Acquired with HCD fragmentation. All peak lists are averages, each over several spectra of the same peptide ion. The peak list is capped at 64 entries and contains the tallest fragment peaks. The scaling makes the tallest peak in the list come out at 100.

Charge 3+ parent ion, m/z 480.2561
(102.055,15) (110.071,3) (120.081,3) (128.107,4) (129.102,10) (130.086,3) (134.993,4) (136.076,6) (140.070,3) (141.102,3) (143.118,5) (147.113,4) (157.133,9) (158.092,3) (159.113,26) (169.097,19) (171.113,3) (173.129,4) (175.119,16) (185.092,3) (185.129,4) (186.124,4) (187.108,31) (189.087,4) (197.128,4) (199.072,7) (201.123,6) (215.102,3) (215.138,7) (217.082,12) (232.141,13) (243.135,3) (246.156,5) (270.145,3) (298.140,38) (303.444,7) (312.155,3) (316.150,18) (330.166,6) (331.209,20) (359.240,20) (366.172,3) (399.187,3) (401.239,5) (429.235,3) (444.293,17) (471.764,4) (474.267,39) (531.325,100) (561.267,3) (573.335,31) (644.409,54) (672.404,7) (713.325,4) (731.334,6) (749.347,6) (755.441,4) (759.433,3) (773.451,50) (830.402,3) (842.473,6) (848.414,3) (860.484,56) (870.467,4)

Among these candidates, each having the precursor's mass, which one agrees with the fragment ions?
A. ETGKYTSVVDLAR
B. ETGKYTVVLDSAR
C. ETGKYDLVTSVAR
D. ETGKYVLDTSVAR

The answer is ETGKYTSVVDLAR, option A. Matched b and y ion counts: 8 for A, 4 for B, 3 for C and 3 for D.

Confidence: confident
Peaks accounted for: a1 102.055 | immonium Y 136.076 | y1-17 158.092 | y1 175.119 | y2 246.156 | y3 359.240 | b4-17 399.187 | y4 474.267 | b5-18 561.267 | y5 573.335 | y6 672.404 | b7-18 749.347 | y7 759.433 | y8-18 842.473 | b8-18 848.414 | y8 860.484